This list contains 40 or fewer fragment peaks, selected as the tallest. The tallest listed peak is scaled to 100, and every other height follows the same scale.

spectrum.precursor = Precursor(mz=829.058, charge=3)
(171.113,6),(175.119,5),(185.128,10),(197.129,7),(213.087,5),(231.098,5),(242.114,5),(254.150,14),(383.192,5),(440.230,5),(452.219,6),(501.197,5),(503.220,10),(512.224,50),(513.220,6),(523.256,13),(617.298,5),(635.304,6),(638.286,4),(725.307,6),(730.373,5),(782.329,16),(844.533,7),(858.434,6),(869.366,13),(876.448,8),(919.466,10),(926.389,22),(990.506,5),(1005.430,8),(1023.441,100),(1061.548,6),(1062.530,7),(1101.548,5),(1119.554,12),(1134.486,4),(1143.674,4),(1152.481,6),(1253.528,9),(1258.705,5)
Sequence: LATGEYLGAWGLTEPGSGSDASSMK
Est. probability: 99%
Mods: none; Chemical formula: C107H165N27O39S; Calculated monoisotopic mass: 2484.1479 Da; Explained intensity: 82%; Bond coverage: 15 of 24; Measured neutral mass: 2484.152 Da; Order not fixed by the main ion series: L1-A2, T3-Y6, L7-A9, S22-K25
Peak annotations: 452.219 y4, 523.256 y5, 638.286 y6, 725.307 y7, 782.329 y8, 869.366 y9, 926.389 y10, 1023.441 y11, 512.224 y11²⁺, 1152.481 y12, 1253.528 y13, 185.128 b2, 635.304 b6, 876.448 b9, 1062.530 b10, 1119.554 b11, 1005.430 y11-H2O, 503.220 y11-H2O²⁺, 1134.486 y12-H2O, 617.298 b6-H2O, 730.373 b7-H2O, 858.434 b9-H2O, 1101.548 b11-H2O, 171.113 int(LG), 213.087 int(TE-H2O), 231.098 int(TE), 242.114 int(PGS), 501.197 int(PGSGSD)

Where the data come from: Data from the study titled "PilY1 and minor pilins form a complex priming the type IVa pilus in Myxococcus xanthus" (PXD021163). The origin of the sample is Myxococcus xanthus DK 1622. Sample details: strain: DK1622 derivative. Protease for the digest: trypsin. Measurements were performed with Q Exactive as the instrument.